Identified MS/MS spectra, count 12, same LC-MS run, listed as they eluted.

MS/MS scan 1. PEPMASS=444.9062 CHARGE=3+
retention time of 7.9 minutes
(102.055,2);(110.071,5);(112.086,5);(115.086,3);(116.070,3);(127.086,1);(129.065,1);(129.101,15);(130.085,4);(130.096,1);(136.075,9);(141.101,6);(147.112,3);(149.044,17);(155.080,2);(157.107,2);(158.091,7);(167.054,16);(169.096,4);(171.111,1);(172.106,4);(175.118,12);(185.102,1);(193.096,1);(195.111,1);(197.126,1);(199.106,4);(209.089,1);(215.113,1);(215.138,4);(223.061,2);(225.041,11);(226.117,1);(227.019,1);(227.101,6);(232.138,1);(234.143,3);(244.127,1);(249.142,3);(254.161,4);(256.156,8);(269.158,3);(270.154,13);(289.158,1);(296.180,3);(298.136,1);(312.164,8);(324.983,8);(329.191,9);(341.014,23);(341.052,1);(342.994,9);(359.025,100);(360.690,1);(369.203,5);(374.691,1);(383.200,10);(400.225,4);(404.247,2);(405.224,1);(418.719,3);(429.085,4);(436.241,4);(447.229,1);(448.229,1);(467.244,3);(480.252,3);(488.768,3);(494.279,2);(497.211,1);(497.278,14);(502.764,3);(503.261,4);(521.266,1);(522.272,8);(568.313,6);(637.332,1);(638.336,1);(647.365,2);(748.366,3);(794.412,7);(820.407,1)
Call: RRPEPEAPAPGR (prob. 99%)
Mods: none
Calculated monoisotopic mass: 1331.7058 Da
Mass error: -6.8 ppm
Peak annotations: 175.118 (y1); 232.138 (y2); 329.191 (y3); 400.225 (y4); 497.278 (y5); 249.142 (y5^2); 568.313 (y6); 794.412 (y8); 157.107 (b2^2); 270.154 (b4^2); 383.200 (b6^2); 418.719 (b7^2); 467.244 (b8^2); 502.764 (b9^2); 158.091 (y1-NH3); 215.113 (y2-NH3); 312.164 (y3-NH3); 480.252 (y5-NH3); 296.180 (b2-NH3); 522.272 (b4-NH3); 748.366 (b6-NH3); 374.691 (b6-NH3^2); 226.117 (internal APG); 298.136 (internal PEA); 102.055 (imm. E); 112.086 (imm. R-NH3); 503.261 (b9^2 13C)

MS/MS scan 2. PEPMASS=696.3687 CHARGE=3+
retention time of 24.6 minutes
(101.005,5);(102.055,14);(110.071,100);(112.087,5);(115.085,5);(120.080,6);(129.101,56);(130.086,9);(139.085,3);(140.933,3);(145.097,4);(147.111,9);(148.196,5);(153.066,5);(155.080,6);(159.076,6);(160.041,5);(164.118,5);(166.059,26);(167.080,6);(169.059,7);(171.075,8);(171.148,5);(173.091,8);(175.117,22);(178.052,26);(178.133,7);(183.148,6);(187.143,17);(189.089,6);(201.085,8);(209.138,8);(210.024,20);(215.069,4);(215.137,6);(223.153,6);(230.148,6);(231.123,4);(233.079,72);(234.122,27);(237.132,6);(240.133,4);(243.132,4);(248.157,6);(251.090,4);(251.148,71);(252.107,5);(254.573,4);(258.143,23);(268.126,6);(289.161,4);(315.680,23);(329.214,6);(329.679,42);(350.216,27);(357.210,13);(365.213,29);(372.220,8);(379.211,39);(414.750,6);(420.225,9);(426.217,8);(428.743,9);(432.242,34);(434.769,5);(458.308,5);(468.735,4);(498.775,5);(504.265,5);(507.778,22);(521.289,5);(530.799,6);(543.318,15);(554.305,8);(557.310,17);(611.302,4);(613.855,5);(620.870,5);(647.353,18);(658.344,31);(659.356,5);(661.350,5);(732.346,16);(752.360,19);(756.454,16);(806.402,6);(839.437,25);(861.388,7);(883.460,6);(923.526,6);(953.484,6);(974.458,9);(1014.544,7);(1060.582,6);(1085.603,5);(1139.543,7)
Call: HNRIHVVTGVIEGENPSTK (prob. 99%)
Mods: none
Calculated monoisotopic mass: 2086.0919 Da
Mass error: -3.7 ppm
Peak annotations: 147.111 (y1); 248.157 (y2); 432.242 (y4); 732.346 (y7); 861.388 (y8); 974.458 (y9); 252.107 (b2); 521.289 (b4); 658.344 (b5); 329.679 (b5^2); 379.211 (b6^2); 428.743 (b7^2); 1014.544 (b9); 507.778 (b9^2); 557.310 (b10^2); 613.855 (b11^2); 129.101 (y1-H2O); 130.086 (y1-NH3); 230.148 (y2-H2O); 504.265 (b4-NH3); 498.775 (b9-H2O^2); 240.133 (internal VTG-H2O); 258.143 (internal VTG); 350.216 (internal IHV); 357.210 (internal VVTG); 102.055 (imm. E); 110.071 (imm. H); 112.087 (imm. R-NH3)

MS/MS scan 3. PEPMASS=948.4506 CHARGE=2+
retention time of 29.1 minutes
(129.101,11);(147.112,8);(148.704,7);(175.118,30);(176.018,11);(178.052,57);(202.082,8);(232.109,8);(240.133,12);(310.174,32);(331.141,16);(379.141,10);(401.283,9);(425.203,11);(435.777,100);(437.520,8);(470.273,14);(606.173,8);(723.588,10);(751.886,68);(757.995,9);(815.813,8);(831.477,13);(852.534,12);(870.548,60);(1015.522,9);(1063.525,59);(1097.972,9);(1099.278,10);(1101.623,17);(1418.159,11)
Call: VC(cam)AFC(cam)KDKVTYVDYK (prob. 90%)
Mods: carbamidomethylation on C2 and carbamidomethylation on C5
Calculated monoisotopic mass: 1894.8957 Da
Mass error: -4.8 ppm
Peak annotations: 147.112 (y1); 310.174 (y2); 425.203 (y3); 331.141 (b3); 129.101 (y1-H2O); 232.109 (a2)

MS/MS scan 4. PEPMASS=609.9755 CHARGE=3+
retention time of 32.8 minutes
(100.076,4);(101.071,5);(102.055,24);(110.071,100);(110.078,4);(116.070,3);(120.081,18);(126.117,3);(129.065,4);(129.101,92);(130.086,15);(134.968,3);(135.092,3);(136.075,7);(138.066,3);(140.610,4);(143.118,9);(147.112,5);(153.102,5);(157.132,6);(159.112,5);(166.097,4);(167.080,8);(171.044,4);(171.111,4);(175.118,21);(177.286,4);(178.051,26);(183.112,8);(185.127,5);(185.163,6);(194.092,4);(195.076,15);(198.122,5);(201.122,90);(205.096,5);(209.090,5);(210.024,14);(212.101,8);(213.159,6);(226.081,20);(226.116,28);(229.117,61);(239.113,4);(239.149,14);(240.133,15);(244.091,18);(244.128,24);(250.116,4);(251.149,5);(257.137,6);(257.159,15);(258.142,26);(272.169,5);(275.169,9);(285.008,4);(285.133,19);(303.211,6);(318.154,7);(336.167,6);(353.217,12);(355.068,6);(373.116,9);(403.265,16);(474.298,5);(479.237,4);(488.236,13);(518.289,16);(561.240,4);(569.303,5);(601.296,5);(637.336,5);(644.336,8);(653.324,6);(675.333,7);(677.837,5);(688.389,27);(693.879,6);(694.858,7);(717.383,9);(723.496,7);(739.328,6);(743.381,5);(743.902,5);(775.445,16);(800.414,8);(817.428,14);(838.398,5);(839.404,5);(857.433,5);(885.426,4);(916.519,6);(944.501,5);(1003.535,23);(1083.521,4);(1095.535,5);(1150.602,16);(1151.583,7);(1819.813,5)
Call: VENPTHFSVEGIDKQK (prob. 99%)
Mods: none
Calculated monoisotopic mass: 1826.9163 Da
Mass error: -6.3 ppm
Peak annotations: 147.112 (y1); 275.169 (y2); 403.265 (y3); 518.289 (y4); 688.389 (y6); 817.428 (y7); 1003.535 (y9); 1150.602 (y10); 644.336 (y11^2); 694.858 (y12^2); 743.381 (y13^2); 800.414 (y14^2); 229.117 (b2); 129.101 (y1-H2O); 130.086 (y1-NH3); 257.159 (y2-H2O); 258.142 (y2-NH3); 201.122 (a2); 318.154 (internal PTH-H2O); 336.167 (internal PTH); 101.071 (imm. Q); 102.055 (imm. E); 110.071 (imm. H); 120.081 (imm. F)

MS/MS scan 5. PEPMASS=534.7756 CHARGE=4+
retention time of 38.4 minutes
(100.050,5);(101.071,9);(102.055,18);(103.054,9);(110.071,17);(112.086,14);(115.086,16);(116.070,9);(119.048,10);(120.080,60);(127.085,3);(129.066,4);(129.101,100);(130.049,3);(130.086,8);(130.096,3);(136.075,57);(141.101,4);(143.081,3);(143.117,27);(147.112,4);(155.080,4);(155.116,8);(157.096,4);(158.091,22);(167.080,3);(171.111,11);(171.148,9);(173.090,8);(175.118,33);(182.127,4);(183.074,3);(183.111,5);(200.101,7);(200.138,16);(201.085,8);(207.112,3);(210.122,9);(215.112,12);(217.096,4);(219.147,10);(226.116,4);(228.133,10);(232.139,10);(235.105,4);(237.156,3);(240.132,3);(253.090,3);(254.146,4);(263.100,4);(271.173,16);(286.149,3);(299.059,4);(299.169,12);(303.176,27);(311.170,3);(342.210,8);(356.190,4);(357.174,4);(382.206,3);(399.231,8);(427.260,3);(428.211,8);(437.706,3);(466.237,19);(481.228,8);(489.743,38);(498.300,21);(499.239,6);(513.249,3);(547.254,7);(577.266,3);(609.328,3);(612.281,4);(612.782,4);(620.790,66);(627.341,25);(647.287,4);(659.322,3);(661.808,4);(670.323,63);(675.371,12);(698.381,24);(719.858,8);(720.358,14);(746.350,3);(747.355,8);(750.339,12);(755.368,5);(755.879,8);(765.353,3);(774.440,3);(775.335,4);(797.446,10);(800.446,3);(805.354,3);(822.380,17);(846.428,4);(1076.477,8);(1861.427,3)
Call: AKAAGVEAVVFDRGGNQYAGR (prob. 98%)
Mods: none
Calculated monoisotopic mass: 2135.0872 Da
Mass error: -6.5 ppm
Peak annotations: 175.118 (y1); 232.139 (y2); 303.176 (y3); 466.237 (y4); 765.353 (y7); 822.380 (y8); 489.743 (y9^2); 547.254 (y10^2); 620.790 (y11^2); 670.323 (y12^2); 719.858 (y13^2); 755.368 (y14^2); 200.138 (b2); 271.173 (b3); 342.210 (b4); 399.231 (b5); 498.300 (b6); 627.341 (b7); 698.381 (b8); 797.446 (b9); 158.091 (y1-NH3); 215.112 (y2-NH3); 286.149 (y3-NH3); 577.266 (y5-NH3); 805.354 (y8-NH3); 481.228 (y9-NH3^2); 1076.477 (y10-NH3); 612.281 (y11-NH3^2); 661.808 (y12-NH3^2); 182.127 (b2-H2O); 183.111 (b2-NH3); 254.146 (b3-NH3); 127.085 (b3-H2O^2); 382.206 (b5-NH3); 609.328 (b7-H2O); 115.086 (internal AA-CO); 129.066 (internal AG); 129.101 (internal GV-CO); 143.081 (internal AA); 143.117 (internal AV-CO); 157.096 (internal GV); 171.111 (internal AV); 173.090 (internal EA-CO); 183.074 (internal EA-H2O); 200.101 (internal AAG); 201.085 (internal EA); 207.112 (internal YA-CO); 228.133 (internal AGV); 235.105 (internal YA); 263.100 (internal FD); 299.169 (internal AAGV); 357.174 (internal AGVE); 101.071 (imm. Q); 102.055 (imm. E); 112.086 (imm. R-NH3); 120.080 (imm. F); 136.075 (imm. Y); 612.782 (y11-NH3^2 13C); 720.358 (y13^2 13C)

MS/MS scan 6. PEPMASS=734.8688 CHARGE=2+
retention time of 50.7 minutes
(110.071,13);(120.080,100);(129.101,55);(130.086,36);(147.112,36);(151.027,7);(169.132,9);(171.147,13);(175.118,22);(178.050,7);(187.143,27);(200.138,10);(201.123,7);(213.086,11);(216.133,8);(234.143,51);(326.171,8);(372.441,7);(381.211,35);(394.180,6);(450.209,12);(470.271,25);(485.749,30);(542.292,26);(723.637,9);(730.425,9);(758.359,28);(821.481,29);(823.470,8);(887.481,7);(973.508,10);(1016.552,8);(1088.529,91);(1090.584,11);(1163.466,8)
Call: VVRDIFNEDFSK (prob. 99%)
Mods: none
Calculated monoisotopic mass: 1467.7358 Da
Mass error: -8.7 ppm
Peak annotations: 147.112 (y1); 234.143 (y2); 381.211 (y3); 470.271 (b4); 730.425 (b6); 973.508 (b8); 1088.529 (b9); 129.101 (y1-H2O); 130.086 (y1-NH3); 216.133 (y2-H2O); 171.147 (a2); 120.080 (imm. F)

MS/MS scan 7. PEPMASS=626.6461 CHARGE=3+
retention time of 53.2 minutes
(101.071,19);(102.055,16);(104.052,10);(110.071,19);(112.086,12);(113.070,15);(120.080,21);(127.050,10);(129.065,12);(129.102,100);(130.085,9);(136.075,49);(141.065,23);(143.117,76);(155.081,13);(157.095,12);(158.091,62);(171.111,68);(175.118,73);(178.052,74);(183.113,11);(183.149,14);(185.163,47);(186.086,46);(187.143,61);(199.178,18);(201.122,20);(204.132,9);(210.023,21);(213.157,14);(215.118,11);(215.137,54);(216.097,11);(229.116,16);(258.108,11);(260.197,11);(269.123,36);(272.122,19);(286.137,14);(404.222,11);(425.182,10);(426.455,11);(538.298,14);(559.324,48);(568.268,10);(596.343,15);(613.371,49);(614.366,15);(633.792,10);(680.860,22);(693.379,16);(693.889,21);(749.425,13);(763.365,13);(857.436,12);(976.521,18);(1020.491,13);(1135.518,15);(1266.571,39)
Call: NATIIVMDYEDNPVKR (prob. 90%)
Mods: none
Calculated monoisotopic mass: 1876.9353 Da
Mass error: -10.0 ppm
Peak annotations: 175.118 (y1); 613.371 (y5); 857.436 (y7); 1020.491 (y8); 1135.518 (y9); 568.268 (y9^2); 1266.571 (y10); 633.792 (y10^2); 186.086 (b2); 596.343 (y5-NH3); 269.123 (b3-H2O); 158.091 (a2); 102.055 (imm. E); 104.052 (imm. M); 112.086 (imm. R-NH3); 136.075 (imm. Y)

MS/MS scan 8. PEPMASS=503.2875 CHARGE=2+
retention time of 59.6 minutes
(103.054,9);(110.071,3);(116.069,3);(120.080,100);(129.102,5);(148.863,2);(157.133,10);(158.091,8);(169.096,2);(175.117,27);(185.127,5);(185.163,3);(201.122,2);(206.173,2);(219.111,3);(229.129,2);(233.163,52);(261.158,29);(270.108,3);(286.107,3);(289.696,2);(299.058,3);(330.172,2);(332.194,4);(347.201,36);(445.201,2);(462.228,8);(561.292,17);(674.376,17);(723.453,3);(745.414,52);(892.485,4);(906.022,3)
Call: LFALVDTAR (prob. 99%)
Mods: none
Calculated monoisotopic mass: 1004.5655 Da
Mass error: -5.0 ppm
Peak annotations: 175.117 (y1); 347.201 (y3); 462.228 (y4); 561.292 (y5); 674.376 (y6); 745.414 (y7); 892.485 (y8); 261.158 (b2); 332.194 (b3); 158.091 (y1-NH3); 229.129 (y2-NH3); 330.172 (y3-NH3); 445.201 (y4-NH3); 233.163 (a2); 157.133 (internal AL-CO); 185.127 (internal AL); 219.111 (internal FA); 120.080 (imm. F)

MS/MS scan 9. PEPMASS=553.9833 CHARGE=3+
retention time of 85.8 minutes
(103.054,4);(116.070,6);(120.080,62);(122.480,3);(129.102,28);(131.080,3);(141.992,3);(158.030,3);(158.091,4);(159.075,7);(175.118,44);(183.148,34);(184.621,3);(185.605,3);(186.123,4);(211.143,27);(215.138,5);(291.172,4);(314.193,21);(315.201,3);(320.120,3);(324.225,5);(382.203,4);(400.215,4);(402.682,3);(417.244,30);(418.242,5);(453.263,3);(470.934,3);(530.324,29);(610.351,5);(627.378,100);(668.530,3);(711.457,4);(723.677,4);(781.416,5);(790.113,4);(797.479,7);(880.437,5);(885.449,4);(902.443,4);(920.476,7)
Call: TGTGKTLGFGLPLLER (prob. 90%)
Mods: none
Calculated monoisotopic mass: 1658.9356 Da
Mass error: -4.5 ppm
Peak annotations: 175.118 (y1); 417.244 (y3); 530.324 (y4); 627.378 (y5); 314.193 (y5^2); 797.479 (y7); 159.075 (b2); 920.476 (b10); 158.091 (y1-NH3); 400.215 (y3-NH3); 610.351 (y5-NH3); 131.080 (a2); 183.148 (internal LP-CO); 186.123 (internal GK); 211.143 (internal LP); 215.138 (internal TL); 324.225 (internal LPL); 120.080 (imm. F)

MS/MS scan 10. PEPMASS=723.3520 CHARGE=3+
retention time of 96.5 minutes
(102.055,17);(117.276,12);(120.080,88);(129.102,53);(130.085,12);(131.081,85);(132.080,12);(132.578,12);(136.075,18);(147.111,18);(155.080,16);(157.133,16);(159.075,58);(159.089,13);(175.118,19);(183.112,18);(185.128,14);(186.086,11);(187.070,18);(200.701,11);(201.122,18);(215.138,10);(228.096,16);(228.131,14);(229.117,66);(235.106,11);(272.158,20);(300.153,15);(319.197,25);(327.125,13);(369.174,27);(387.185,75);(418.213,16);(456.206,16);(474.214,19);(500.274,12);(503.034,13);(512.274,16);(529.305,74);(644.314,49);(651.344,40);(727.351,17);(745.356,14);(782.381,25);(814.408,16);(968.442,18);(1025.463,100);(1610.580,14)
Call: SALDISSAIDAVGGEMNAFTAK (prob. 90%)
Mods: none
Calculated monoisotopic mass: 2167.0467 Da
Mass error: -5.8 ppm
Peak annotations: 147.111 (y1); 319.197 (y3); 651.344 (y6); 782.381 (y7); 968.442 (y9); 1025.463 (y10); 159.075 (b2); 272.158 (b3); 387.185 (b4); 500.274 (b5); 129.102 (y1-H2O); 130.085 (y1-NH3); 201.122 (y2-NH3); 369.174 (b4-H2O); 727.351 (b8-H2O); 131.081 (a2); 157.133 (internal AL-CO); 185.128 (internal AL); 186.086 (internal NA); 187.070 (internal DA); 228.131 (internal AVG); 229.117 (internal LD); 300.153 (internal ALD); 102.055 (imm. E); 120.080 (imm. F)

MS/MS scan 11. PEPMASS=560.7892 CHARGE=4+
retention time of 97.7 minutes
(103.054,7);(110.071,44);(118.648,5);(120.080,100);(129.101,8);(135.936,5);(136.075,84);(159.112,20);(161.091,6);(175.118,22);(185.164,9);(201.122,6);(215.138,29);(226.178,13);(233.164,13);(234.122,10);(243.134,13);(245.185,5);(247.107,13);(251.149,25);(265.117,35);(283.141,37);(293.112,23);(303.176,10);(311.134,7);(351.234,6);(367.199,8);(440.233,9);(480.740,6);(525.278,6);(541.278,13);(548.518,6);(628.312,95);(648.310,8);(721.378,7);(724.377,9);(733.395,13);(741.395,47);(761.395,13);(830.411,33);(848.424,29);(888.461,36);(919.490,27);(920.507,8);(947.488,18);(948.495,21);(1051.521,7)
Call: ASFREGLSVLEYFISTHGAR (prob. 99%)
Mods: none
Calculated monoisotopic mass: 2239.1386 Da
Mass error: -4.8 ppm
Peak annotations: 175.118 (y1); 303.176 (y3); 440.233 (y4); 541.278 (y5); 628.312 (y6); 741.395 (y7); 888.461 (y8); 1051.521 (y9); 648.310 (b6); 761.395 (b7); 848.424 (b8); 947.488 (b9); 724.377 (y7-NH3); 830.411 (b8-H2O); 733.395 (a7); 919.490 (a9); 201.122 (internal LS); 215.138 (internal LE-CO); 243.134 (internal LE); 265.117 (internal EY-CO); 293.112 (internal EY); 110.071 (imm. H); 120.080 (imm. F); 136.075 (imm. Y); 948.495 (b9 13C)

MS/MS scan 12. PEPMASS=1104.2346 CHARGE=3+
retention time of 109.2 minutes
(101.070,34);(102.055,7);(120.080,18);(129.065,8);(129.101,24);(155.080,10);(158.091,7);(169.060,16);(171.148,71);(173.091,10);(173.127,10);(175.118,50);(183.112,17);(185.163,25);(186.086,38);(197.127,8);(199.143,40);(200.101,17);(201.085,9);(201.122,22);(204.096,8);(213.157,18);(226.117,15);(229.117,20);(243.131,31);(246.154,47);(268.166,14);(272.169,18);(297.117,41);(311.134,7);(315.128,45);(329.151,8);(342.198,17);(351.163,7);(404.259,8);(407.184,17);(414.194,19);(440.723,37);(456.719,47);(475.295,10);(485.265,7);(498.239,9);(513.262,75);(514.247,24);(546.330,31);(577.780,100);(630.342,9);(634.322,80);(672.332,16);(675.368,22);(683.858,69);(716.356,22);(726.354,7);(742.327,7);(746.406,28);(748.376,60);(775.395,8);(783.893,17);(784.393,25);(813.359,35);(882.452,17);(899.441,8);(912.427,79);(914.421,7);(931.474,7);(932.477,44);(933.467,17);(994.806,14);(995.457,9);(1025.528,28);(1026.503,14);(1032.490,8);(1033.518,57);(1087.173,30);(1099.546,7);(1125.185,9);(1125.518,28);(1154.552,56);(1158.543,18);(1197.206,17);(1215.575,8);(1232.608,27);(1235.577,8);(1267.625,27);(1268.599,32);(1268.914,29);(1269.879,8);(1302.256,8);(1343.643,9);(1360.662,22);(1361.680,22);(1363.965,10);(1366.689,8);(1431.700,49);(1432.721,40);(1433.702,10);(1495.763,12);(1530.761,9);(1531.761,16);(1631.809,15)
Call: RGDNAPMAVIELVEALTVAQQATGEAEAATKR (prob. 99%)
Mods: none
Calculated monoisotopic mass: 3309.6987 Da
Mass error: -5.1 ppm
Peak annotations: 175.118 (y1); 404.259 (y3); 475.295 (y4); 546.330 (y5); 675.368 (y6); 746.406 (y7); 932.477 (y9); 1033.518 (y10); 1232.608 (y12); 1360.662 (y13); 1431.700 (y14); 716.356 (y14^2); 1530.761 (y15); 1631.809 (y16); 329.151 (b3); 742.327 (b7); 813.359 (b8); 407.184 (b8^2); 912.427 (b9); 456.719 (b9^2); 1025.528 (b10); 513.262 (b10^2); 1154.552 (b11); 577.780 (b11^2); 1267.625 (b12); 634.322 (b12^2); 1366.689 (b13); 683.858 (b13^2); 1495.763 (b14); 748.376 (b14^2); 783.893 (b15^2); 158.091 (y1-NH3); 1215.575 (y12-NH3); 1343.643 (y13-NH3); 672.332 (y13-NH3^2); 775.395 (b15-NH3^2); 882.452 (b17-NH3^2); 931.474 (b18-H2O^2); 155.080 (internal AT-H2O); 173.091 (internal AT); 173.127 (internal TV-CO); 183.112 (internal TV-H2O); 185.163 (internal VI-CO); 186.086 (internal NA); 200.101 (internal AQ); 201.085 (internal EA); 201.122 (internal TV); 213.157 (internal VI); 229.117 (internal VE); 243.131 (internal IE); 342.198 (internal VIE); 101.070 (imm. Q); 102.055 (imm. E); 784.393 (b15^2 13C); 1531.761 (y15 13C)

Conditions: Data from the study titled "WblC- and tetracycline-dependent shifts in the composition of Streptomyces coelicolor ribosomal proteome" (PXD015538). Sample: Streptomyces coelicolor A3(2). The study tests whether the antibiotic-responsive transcription factor WblC (WhiB7) changes the protein composition of ribosomes during tetracycline stress in Streptomyces coelicolor. 70S ribosome fractions from untreated wild type, tetracycline-treated wild type and tetracycline-treated ΔwblC cells were compared by label-free quantitative proteomics. Digestion of the proteins employed trypsin. Acquired on Q Exactive with HCD.